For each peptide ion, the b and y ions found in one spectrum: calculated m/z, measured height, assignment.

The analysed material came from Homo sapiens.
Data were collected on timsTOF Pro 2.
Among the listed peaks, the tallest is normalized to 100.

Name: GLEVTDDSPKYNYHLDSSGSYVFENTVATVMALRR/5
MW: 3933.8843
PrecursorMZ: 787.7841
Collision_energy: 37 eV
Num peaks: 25
300.155 39 b3
399.224 18 b4
459.271 14 y8++
500.271 48 b5
508.805 44 y9++
559.329 67 y10++
615.298 93 b6
616.351 42 y11++
680.872 62 y12++
754.406 100 y13++
803.940 25 y14++
817.357 19 b8
914.410 29 b9
924.426 15 b16++
1001.015 42 y18++
1039.969 32 b19++
1044.531 44 y19++
1083.485 38 b20++
1102.044 35 y20++
1158.586 41 y21++
1165.016 53 b21++
1214.551 45 b22++
1227.116 35 y22++
1288.085 45 b23++
1352.606 52 b24++

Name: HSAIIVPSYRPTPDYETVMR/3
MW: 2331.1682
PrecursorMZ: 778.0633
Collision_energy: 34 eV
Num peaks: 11
409.219 74 b4
522.303 36 b5
562.814 100 b10++
621.372 78 b6
767.904 86 b14++
856.409 52 y14++
905.943 32 y15++
913.408 83 y7
962.485 65 y16++
1054.546 40 y18++
1098.062 46 y19++

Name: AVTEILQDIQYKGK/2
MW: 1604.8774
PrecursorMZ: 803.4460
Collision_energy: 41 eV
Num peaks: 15
272.160 99 b3
401.203 89 b4
495.293 91 y4
514.287 74 b5
623.351 64 y5
627.371 59 b6
736.435 100 y6
851.462 57 y7
870.457 65 b8
979.521 67 y8
983.541 41 b9
1092.605 35 y9
1111.599 70 b10
1205.689 56 y10
1435.779 69 y12

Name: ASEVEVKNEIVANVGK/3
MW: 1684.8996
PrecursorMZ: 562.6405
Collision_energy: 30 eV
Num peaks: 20
294.179 20 y6++
387.187 25 b4
417.246 27 y4
488.283 53 y5
536.311 10 y10++
585.846 35 y11++
587.351 100 y6
615.298 8 b6
650.367 35 y12++
699.901 67 y13++
700.435 19 y7
743.393 15 b7
764.422 53 y14++
807.938 44 y15++
829.478 36 y8
857.436 25 b8
943.521 45 y9
986.479 8 b9
1071.616 23 y10
1099.563 19 b10